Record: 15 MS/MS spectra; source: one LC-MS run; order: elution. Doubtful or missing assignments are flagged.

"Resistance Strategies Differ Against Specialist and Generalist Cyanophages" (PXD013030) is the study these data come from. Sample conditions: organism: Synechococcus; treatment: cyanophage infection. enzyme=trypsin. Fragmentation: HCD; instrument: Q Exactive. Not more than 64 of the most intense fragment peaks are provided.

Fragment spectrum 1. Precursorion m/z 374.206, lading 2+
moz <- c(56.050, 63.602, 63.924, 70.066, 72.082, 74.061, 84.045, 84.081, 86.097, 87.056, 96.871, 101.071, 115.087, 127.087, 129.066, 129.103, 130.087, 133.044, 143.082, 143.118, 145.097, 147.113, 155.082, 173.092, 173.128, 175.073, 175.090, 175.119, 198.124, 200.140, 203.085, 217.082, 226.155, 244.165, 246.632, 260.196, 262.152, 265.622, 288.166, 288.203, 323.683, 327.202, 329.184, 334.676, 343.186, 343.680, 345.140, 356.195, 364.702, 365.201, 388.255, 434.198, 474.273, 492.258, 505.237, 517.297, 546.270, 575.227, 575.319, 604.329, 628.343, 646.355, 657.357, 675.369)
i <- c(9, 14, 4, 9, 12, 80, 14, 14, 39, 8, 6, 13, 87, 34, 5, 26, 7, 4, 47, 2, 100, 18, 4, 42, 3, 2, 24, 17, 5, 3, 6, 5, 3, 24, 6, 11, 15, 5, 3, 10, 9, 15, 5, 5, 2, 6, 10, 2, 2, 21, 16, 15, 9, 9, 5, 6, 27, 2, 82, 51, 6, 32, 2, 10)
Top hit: AASEGALK at M+1
Confidence: fairly high
Modifications: none
Annotation:
y(1)	147.113
y(2)	260.196
y(4)	388.255
y(5)	517.297
y(6)	604.329
y(7)	675.369
b(2)	143.082
y(1)-H2O	129.103
y(1)-NH3	130.087
y(7)-H2O	657.357
y(7)-H2O++	329.184
a(2)	115.087
p-H2O++	364.702
int ASEG	345.140
imm(E-H2O)	84.045
imm(K-NH3)	84.081
imm(L/I)	86.097
p-H2O++ 13C	365.201

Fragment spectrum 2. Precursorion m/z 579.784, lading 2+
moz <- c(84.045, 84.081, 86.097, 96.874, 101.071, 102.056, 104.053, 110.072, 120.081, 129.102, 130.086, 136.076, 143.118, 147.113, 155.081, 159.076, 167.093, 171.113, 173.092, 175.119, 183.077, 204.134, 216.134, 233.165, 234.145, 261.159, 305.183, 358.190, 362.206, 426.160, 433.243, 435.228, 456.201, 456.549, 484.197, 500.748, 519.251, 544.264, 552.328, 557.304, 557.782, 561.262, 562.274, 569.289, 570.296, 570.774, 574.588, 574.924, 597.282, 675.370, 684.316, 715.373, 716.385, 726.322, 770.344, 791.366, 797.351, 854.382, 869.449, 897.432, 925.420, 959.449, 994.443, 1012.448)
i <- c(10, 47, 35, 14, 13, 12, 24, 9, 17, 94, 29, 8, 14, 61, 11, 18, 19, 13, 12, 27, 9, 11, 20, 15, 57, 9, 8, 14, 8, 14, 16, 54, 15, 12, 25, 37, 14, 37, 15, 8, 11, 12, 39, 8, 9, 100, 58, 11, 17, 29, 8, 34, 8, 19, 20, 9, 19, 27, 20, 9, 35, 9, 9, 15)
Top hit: ASMH[+57.0215]LEAGASK
Confidence: medium
Annotation:
y(1)	147.113
y(2)	234.145
y(3)	305.183
y(4)	362.206
y(5)	433.243
y(7)	675.370
y(8)	869.449
y(8)++	435.228
y(9)++	500.748
y(10)++	544.264
b(2)	159.076
b(4)	484.197
b(5)	597.282
b(6)	726.322
b(8)	854.382
b(9)	925.420
b(10)	1012.448
y(1)-H2O	129.102
y(1)-NH3	130.086
y(2)-H2O	216.134
b(10)-H2O	994.443
a(4)	456.201
a(5)	569.289
p-H2O++	570.774
imm(E-H2O)	84.045
imm(K-NH3)	84.081
imm(L/I)	86.097
imm(E)	102.056
imm(M)	104.053
imm(H)	110.072

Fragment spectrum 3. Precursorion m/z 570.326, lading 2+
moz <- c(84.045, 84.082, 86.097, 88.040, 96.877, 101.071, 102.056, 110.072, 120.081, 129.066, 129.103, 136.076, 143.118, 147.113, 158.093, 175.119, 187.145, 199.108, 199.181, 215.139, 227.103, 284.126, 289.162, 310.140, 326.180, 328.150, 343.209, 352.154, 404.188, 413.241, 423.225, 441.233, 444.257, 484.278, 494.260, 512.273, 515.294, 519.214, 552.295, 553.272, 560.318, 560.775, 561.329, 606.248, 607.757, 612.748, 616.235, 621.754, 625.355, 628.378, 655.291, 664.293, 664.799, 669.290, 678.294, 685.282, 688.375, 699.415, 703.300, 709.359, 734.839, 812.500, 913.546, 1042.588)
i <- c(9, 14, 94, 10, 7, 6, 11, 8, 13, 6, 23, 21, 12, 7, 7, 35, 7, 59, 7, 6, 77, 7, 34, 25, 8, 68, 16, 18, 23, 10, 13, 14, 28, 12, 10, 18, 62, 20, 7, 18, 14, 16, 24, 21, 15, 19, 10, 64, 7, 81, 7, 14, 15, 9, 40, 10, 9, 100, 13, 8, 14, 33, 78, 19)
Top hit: PETLALATPAR
Confidence: high
Modifications: none
Annotation:
y(1)	175.119
y(3)	343.209
y(4)	444.257
y(5)	515.294
y(6)	628.378
y(7)	699.415
y(8)	812.500
y(9)	913.546
y(10)	1042.588
b(2)	227.103
b(3)	328.150
b(4)	441.233
b(5)	512.273
b(6)	625.355
y(1)-NH3	158.093
y(3)-NH3	326.180
b(3)-H2O	310.140
b(4)-H2O	423.225
b(5)-H2O	494.260
a(2)	199.108
a(4)	413.241
a(5)	484.278
int TL-CO	187.145
int TL	215.139
imm(E-H2O)	84.045
imm(L/I)	86.097
imm(E)	102.056

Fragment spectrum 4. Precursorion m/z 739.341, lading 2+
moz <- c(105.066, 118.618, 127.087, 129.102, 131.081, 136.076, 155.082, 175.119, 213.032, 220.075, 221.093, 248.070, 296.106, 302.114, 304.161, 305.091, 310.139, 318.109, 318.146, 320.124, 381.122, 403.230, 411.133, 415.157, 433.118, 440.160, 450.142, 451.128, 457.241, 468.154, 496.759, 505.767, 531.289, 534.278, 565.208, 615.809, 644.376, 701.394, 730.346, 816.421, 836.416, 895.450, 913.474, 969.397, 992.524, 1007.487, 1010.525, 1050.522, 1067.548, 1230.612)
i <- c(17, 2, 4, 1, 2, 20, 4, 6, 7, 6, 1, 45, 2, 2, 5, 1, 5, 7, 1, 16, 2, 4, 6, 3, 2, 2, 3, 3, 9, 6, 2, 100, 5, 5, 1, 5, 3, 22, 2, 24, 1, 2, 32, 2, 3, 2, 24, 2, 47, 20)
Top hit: SC[+57.0215]YGPPN[+0.9840]GIQVER
Confidence: high
Modifications: carbamidomethylation on C2 and deamidation on N7
Annotation:
y(1)	175.119
y(2)	304.161
y(3)	403.230
y(4)	531.289
y(5)	644.376
y(6)	701.394
y(7)	816.421
y(8)	913.474
y(8)++	457.241
y(9)	1010.525
y(9)++	505.767
y(10)	1067.548
y(10)++	534.278
y(11)	1230.612
y(11)++	615.809
b(2)	248.070
b(3)	411.133
b(4)	468.154
b(5)	565.208
y(9)-H2O	992.524
y(9)-H2O++	496.759
y(10)-NH3	1050.522
b(4)-H2O	450.142
a(2)	220.075
a(4)	440.160
int GP-CO	127.087
int GP	155.082
int YG	221.093
int PPN[+0.9840]	310.139
int YGP	318.146
int C[+57.0215]YG	381.122
imm(Y)	136.076

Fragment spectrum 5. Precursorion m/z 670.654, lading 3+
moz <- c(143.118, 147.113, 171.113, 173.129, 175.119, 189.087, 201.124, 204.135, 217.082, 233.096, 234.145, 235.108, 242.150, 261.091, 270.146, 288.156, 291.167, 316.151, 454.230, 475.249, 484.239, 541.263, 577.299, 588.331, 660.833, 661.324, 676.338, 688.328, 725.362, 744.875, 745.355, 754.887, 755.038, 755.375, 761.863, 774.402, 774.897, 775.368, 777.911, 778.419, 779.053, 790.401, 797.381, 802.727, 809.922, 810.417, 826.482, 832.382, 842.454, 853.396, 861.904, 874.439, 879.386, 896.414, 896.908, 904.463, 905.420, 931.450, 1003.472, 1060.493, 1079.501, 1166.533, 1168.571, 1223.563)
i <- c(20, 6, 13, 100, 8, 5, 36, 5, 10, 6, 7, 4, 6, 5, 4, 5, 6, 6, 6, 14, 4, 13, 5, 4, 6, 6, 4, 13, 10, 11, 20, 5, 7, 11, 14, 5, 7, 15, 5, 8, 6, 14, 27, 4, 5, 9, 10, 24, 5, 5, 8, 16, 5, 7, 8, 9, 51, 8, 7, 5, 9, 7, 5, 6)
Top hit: unknown

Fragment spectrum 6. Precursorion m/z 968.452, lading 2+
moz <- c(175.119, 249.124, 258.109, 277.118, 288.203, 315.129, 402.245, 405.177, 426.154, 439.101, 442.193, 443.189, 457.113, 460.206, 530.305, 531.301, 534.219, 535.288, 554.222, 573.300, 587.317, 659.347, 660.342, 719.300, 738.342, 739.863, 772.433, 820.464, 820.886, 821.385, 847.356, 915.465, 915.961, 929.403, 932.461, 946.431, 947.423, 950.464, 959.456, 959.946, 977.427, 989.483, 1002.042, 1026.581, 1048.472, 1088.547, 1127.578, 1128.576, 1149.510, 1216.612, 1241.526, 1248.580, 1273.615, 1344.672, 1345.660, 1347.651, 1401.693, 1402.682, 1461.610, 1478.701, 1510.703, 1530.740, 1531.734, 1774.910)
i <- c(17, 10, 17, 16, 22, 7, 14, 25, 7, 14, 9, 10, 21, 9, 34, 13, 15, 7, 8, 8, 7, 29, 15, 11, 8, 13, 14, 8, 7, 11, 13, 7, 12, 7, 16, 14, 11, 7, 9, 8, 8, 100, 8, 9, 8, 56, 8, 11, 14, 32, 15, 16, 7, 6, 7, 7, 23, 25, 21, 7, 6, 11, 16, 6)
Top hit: FEQEGQQVGC[+57.0215]IEGANLR at M+1
Confidence: fairly high
Modifications: carbamidomethylation on C10
Annotation:
y(1)	175.119
y(2)	288.203
y(3)	402.245
y(5)	530.305
y(6)	659.347
y(7)	772.433
y(8)	932.461
y(9)	989.483
y(10)	1088.547
y(11)	1216.612
y(12)	1344.672
y(13)	1401.693
y(14)	1530.740
b(2)	277.118
b(3)	405.177
b(4)	534.219
b(6)	719.300
b(7)	847.356
b(8)	946.431
y(15)-H2O++	820.886
y(15)-NH3++	821.385
b(8)-NH3	929.403
a(2)	249.124
int EQ	258.109
int QEG	315.129
int QEGQ	443.189
y(14) 13C	1531.734

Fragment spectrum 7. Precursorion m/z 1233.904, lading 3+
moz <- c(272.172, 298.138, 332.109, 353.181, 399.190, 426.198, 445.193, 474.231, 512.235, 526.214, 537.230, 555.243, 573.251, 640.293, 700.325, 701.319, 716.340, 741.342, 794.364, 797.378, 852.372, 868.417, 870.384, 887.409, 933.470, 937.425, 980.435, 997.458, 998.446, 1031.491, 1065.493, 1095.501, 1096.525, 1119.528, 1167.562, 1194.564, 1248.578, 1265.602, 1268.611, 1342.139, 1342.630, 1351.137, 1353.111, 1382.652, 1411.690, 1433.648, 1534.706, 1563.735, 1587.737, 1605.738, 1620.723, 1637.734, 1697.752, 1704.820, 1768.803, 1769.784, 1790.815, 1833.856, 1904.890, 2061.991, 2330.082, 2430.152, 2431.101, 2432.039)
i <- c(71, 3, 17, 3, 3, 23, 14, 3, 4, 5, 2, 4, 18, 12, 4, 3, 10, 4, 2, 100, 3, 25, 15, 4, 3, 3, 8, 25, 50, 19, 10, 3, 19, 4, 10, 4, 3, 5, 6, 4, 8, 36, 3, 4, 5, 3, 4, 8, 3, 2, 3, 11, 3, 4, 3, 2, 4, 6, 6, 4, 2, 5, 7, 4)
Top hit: SDELQPAEQPPTTDQPPVADEANTAVEAPPESDPR at M+1
Confidence: high
Modifications: none
Annotation:
y(2)	272.172
y(4)	474.231
y(6)	700.325
y(7)	797.378
y(7)++	399.190
y(8)	868.417
y(9)	997.458
y(10)	1096.525
y(11)	1167.562
y(12)	1268.611
y(13)	1382.652
y(16)	1697.752
y(17)	1768.803
y(20)	2061.991
y(20)++	1031.491
y(26)++	1351.137
y(30)++	1563.735
b(3)	332.109
b(4)	445.193
b(5)	573.251
b(7)	741.342
b(8)	870.384
b(9)	998.446
b(10)	1095.501
b(15)	1637.734
b(23)	2431.101
y(8)-NH3++	426.198
y(23)-H2O++	1194.564
y(26)-H2O++	1342.139
y(26)-NH3++	1342.630
b(5)-H2O	555.243
b(8)-H2O	852.372
b(9)-H2O	980.435
int PAE	298.138
int PPTTD	512.235
int PPESD	526.214
int PPTTDQ	640.293

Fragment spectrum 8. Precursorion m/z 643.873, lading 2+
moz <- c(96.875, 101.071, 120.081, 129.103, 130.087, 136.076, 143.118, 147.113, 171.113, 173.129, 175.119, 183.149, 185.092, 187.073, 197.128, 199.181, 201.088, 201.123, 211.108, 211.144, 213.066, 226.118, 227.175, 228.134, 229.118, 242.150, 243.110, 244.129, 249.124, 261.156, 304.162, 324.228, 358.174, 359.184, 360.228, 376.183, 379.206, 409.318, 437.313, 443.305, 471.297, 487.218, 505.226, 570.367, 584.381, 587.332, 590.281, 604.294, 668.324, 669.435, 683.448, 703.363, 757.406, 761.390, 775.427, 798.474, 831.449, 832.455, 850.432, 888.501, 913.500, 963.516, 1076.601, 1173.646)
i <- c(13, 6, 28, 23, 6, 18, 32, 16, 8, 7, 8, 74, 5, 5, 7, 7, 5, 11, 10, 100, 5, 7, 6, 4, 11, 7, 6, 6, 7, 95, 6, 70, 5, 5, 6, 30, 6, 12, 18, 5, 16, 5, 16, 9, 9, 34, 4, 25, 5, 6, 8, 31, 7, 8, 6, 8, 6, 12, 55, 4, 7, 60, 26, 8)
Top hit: LPILFVVEN[+0.9840]NK
Confidence: high
Modifications: deamidation on N9
Annotation:
y(1)	147.113
y(2)	261.156
y(3)	376.183
y(4)	505.226
y(5)	604.294
y(6)	703.363
y(7)	850.432
y(8)	963.516
y(9)	1076.601
y(10)	1173.646
y(10)++	587.332
b(2)	211.144
b(3)	324.228
b(4)	437.313
b(5)	584.381
b(6)	683.448
y(1)-H2O	129.103
y(1)-NH3	130.087
y(2)-NH3	244.129
y(3)-H2O	358.174
y(4)-H2O	487.218
a(2)	183.149
a(4)	409.318
int IL-CO	199.181
int VE-CO	201.123
int VE-H2O	211.108
int IL	227.175
int VE	229.118
int LFV	360.228
int PILF	471.297
int PILFV	570.367
int PILFVV	669.435
imm(F)	120.081

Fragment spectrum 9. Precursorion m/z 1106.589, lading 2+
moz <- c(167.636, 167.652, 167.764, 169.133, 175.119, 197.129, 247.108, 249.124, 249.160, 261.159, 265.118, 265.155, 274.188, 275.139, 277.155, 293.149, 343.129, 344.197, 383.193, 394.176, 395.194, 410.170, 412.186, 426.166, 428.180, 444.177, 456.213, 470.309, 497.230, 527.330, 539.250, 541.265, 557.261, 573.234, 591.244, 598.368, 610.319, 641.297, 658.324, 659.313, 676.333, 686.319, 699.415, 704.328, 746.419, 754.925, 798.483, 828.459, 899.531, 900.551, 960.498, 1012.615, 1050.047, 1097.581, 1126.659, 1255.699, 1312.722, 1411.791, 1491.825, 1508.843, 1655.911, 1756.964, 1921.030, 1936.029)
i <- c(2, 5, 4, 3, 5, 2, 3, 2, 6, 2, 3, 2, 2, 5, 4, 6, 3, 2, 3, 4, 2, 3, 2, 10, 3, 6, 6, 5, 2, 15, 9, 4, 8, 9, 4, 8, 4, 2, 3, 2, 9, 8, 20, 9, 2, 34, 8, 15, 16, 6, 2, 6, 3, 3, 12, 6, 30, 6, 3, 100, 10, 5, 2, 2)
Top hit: unassigned

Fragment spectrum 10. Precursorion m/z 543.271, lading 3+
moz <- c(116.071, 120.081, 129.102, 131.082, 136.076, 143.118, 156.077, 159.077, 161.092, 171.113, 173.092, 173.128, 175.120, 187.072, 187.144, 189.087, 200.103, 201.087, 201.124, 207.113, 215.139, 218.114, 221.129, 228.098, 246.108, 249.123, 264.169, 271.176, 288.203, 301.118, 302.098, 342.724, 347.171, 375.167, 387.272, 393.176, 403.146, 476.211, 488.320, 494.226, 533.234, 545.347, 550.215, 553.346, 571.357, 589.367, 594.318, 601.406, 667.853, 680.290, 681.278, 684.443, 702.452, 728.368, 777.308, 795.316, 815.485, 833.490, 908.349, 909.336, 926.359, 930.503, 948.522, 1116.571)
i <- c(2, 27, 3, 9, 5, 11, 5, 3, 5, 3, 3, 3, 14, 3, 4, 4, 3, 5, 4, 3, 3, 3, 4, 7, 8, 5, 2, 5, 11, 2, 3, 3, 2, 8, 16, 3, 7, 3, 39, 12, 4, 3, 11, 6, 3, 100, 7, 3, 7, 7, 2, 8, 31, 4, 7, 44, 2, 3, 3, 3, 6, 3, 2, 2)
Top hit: [+57.0215]-TSFTGEDMLTTVLR
Confidence: fairly high
Modifications: carbamidomethylation on the N-terminus
Annotation:
y(1)	175.120
y(2)	288.203
y(3)	387.272
y(4)	488.320
y(5)	589.367
y(6)	702.452
y(7)	833.490
y(8)	948.522
b(1)	159.077
b(2)	246.108
b(3)	393.176
b(4)	494.226
b(6)	680.290
b(7)	795.316
b(8)	926.359
y(2)-NH3	271.176
y(5)-H2O	571.357
y(6)-H2O	684.443
y(6)-H2O++	342.724
y(7)-H2O	815.485
y(8)-H2O	930.503
y(10)-H2O	1116.571
b(2)-H2O	228.098
b(3)-H2O	375.167
b(4)-H2O	476.211
b(5)-H2O	533.234
b(7)-H2O	777.308
b(8)-H2O	908.349
a(1)	131.082
a(2)	218.114
int TV-CO	173.128
int GE	187.072
int LT-CO	187.144
int TV	201.124
int LT	215.139
int FT-CO	221.129
int FT	249.123
int GED	302.098
int TGED	403.146
imm(F)	120.081

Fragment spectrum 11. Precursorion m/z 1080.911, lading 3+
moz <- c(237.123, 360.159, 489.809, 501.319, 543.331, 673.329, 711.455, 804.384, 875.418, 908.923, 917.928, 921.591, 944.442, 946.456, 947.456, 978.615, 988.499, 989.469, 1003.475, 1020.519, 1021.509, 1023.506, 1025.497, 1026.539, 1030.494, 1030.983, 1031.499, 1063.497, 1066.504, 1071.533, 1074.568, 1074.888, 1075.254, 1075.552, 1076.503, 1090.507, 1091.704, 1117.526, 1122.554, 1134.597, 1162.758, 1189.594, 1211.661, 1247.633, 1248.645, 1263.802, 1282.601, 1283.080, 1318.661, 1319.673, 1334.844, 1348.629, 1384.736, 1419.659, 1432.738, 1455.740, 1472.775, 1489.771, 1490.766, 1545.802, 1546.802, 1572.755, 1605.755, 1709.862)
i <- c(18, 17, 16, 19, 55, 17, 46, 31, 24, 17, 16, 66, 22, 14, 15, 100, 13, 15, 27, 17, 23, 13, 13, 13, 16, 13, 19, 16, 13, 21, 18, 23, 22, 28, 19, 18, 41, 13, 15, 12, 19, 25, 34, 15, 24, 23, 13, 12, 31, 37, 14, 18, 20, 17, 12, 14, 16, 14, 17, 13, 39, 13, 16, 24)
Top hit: MLDLSC[+57.0215]DKIIETADQTAATAIGPIPLPTKR at M+1
Confidence: fairly high
Modifications: carbamidomethylation on C6
Annotation:
y(4)	501.319
y(6)	711.455
y(8)	921.591
y(9)	978.615
y(9)++	489.809
y(10)	1091.704
y(12)	1263.802
b(3)	360.159
b(9)	1076.503
b(10)	1189.594
b(11)	1318.661
b(12)	1419.659
b(14)	1605.755
b(16)++	917.928
y(28)-NH3++	1489.771
y(29)-H2O++	1545.802
b(16)-H2O++	908.923
b(17)-H2O++	944.442
b(19)-H2O++	1030.494
b(19)-NH3++	1030.983
b(20)-NH3++	1066.504
b(21)-H2O++	1122.554
p-H2O+++	1074.568
p-NH3+++	1074.888
b(11) 13C	1319.673

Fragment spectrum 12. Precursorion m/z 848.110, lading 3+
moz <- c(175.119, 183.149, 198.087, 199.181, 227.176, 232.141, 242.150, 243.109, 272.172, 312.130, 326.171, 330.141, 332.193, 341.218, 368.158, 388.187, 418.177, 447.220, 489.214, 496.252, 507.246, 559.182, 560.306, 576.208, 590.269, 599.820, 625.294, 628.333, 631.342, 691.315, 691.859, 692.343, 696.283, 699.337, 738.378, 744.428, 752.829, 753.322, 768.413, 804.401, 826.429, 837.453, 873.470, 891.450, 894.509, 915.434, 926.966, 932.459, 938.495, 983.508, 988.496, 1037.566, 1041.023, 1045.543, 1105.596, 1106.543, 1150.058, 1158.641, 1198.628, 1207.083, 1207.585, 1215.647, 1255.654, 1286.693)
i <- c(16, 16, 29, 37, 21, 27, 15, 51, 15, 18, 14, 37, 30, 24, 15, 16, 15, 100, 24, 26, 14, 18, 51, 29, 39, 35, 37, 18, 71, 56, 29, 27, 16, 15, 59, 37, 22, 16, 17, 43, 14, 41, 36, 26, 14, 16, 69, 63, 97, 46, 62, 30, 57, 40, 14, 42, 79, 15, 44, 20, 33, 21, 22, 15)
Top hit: AAM[+15.9949]GAAPLKEN[+0.9840]LAAGLIQLTGWDGR at M+1
Confidence: fairly high
Modifications: oxidation on M3 and deamidation on N11
Annotation:
y(1)	175.119
y(2)	232.141
y(5)	590.269
y(6)	691.315
y(7)	804.401
y(8)	932.459
y(9)	1045.543
y(10)	1158.641
y(11)	1215.647
y(12)	1286.693
b(5)	418.177
b(6)	489.214
b(15)++	692.343
y(3)-NH3	330.141
y(8)-NH3	915.434
y(11)-NH3	1198.628
y(11)-NH3++	599.820
int AGL	242.150

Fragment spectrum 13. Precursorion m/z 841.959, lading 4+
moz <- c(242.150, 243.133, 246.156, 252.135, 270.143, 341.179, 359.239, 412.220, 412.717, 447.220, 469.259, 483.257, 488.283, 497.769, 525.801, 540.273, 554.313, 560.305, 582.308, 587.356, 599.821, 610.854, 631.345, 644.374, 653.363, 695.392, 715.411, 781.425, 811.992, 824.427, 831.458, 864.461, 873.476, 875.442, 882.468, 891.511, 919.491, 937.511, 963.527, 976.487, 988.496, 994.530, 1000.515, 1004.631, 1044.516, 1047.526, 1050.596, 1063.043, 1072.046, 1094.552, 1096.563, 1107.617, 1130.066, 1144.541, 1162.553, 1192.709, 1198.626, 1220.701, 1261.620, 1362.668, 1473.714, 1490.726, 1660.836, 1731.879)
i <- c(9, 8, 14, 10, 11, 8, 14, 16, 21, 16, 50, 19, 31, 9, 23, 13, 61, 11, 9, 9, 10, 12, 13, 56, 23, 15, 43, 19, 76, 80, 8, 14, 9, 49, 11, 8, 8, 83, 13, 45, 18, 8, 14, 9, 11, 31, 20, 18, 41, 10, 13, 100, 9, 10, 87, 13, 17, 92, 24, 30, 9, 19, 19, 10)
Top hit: RQPEALELIGLPATAAAGLQTVDATC[+57.0215]AGVELAR at M+2
Confidence: fairly high
Modifications: carbamidomethylation on C26
Annotation:
y(2)	246.156
y(3)	359.239
y(4)	488.283
y(5)	587.356
y(6)	644.374
y(7)	715.411
y(8)	875.442
y(9)	976.487
y(10)	1047.526
y(11)	1162.553
y(12)	1261.620
y(13)	1362.668
y(14)	1490.726
y(16)	1660.836
y(17)	1731.879
y(22)++	1072.046
b(7)	824.427
b(7)++	412.717
b(8)	937.511
b(8)++	469.259
b(9)	1050.596
b(9)++	525.801
b(10)	1107.617
b(10)++	554.313
b(11)	1220.701
b(11)++	610.854
y(11)-H2O	1144.541
y(14)-NH3	1473.714
y(22)-H2O++	1063.043
a(11)	1192.709
int LQ	242.150
int LE	243.133
int PAT-H2O	252.135
int PAT	270.143
int PATAA	412.220
int PATAAA	483.257

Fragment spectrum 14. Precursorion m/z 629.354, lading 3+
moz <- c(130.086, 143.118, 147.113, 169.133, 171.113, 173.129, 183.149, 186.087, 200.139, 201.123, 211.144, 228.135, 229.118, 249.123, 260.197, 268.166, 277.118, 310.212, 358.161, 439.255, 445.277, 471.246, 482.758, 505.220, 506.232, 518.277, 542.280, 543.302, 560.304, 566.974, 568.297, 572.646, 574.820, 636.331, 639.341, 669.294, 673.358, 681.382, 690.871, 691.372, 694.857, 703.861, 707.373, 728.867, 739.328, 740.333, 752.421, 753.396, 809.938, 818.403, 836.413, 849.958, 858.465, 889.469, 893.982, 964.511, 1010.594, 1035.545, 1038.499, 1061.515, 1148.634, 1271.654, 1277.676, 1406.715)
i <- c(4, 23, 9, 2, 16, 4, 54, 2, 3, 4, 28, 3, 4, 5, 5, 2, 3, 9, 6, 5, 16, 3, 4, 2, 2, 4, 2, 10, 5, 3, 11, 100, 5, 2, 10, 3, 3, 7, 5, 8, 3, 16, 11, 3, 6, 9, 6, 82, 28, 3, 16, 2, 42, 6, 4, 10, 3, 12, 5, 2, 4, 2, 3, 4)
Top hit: VAPIVEEIAKEFDGQIK
Confidence: fairly high
Modifications: none
Annotation:
y(1)	147.113
y(2)	260.197
y(4)	445.277
y(5)	560.304
y(6)	707.373
y(7)	836.413
y(8)	964.511
y(8)++	482.758
y(9)	1035.545
y(9)++	518.277
y(10)	1148.634
y(10)++	574.820
y(11)	1277.676
y(11)++	639.341
y(12)	1406.715
y(12)++	703.861
y(13)++	753.396
y(14)++	809.938
y(15)++	858.465
y(15)+++	572.646
y(16)++	893.982
b(2)	171.113
b(3)	268.166
y(1)-NH3	130.086
y(7)-H2O	818.403
y(12)-H2O++	694.857
y(15)-NH3++	849.958
a(2)	143.118
int PI-CO	183.149
int GQ	186.087
int AK	200.139
int VE-CO	201.123
int PI	211.144
int VE	229.118
int EF-CO	249.123
int EF	277.118
int PIV	310.212
int VEE	358.161
int PIVE	439.255
int IVEE	471.246
int PIVEE	568.297
int PIVEEI	681.382

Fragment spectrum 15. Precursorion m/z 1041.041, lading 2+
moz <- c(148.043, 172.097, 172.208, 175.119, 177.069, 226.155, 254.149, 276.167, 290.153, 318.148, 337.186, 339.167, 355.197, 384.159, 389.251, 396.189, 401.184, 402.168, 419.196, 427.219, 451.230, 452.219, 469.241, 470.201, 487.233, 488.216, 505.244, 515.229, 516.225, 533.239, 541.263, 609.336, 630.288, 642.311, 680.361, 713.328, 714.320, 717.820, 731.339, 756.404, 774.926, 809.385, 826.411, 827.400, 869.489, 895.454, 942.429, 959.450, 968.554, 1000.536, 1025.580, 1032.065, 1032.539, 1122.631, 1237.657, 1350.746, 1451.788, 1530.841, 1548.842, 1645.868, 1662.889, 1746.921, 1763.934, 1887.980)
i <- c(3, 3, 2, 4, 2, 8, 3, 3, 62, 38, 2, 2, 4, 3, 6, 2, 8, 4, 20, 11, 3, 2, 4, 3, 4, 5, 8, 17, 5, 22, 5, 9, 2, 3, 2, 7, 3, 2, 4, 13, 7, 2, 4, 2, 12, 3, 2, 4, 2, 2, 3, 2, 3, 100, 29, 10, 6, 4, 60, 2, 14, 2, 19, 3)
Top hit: [+57.0215]-M[+15.9949]ITNPTLDPGVIFGYLTR
Confidence: low
Annotation:
y(1)	175.119
y(2)	276.167
y(3)	389.251
y(5)	609.336
y(6)	756.404
y(7)	869.489
y(8)	968.554
y(9)	1025.580
y(10)	1122.631
y(11)	1237.657
y(12)	1350.746
y(13)	1451.788
y(14)	1548.842
y(14)++	774.926
y(15)	1662.889
y(16)	1763.934
b(2)	318.148
b(3)	419.196
b(4)	533.239
b(5)	630.288
b(6)	731.339
b(8)	959.450
y(14)-H2O	1530.841
y(15)-NH3	1645.868
y(16)-NH3	1746.921
b(2)-CH4SO	254.149
b(3)-CH4SO	355.197
b(3)-H2O	401.184
b(4)-CH4SO	469.241
b(4)-H2O	515.229
b(6)-H2O	713.328
b(7)-H2O	826.411
b(7)-NH3	827.400
b(8)-CH4SO	895.454
b(8)-NH3	942.429
a(1)	177.069
a(2)	290.153
a(4)	505.244
int PTLD	427.219